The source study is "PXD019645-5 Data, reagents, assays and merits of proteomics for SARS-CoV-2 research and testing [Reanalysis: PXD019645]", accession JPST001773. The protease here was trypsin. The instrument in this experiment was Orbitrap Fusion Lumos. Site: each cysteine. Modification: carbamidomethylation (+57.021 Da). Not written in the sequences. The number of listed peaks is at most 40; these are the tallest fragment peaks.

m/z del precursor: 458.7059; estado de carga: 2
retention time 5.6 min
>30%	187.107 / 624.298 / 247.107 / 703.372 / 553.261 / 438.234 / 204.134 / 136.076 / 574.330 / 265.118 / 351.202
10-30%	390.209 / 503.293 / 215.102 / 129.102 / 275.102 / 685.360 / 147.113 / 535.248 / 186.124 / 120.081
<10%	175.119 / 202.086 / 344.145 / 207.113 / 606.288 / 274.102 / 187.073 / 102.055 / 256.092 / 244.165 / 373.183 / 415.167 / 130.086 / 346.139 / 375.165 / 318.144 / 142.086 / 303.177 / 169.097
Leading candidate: EYADSFGK - 99%
Mods: none
Mass error: -0.2 ppm
Explained intensity: 62%
Observed mass: 915.397 Da
Order taken from the database: E1-Y2
Fragment matches:
  147.113 y1
  204.134 y2
  351.202 y3
  438.234 y4
  553.261 y5
  624.298 y6
  129.102 y1-H2O
  130.086 y1-NH3
  186.124 y2-H2O
  187.107 y2-NH3
  535.248 y5-H2O
  606.288 y6-H2O
  275.102 b2-H2O
  346.139 b3-H2O
  102.055 a1
  265.118 a2
  187.073 int. AD
  256.092 int. ADS-H2O
  274.102 int. ADS
  120.081 immonium F
  136.076 immonium Y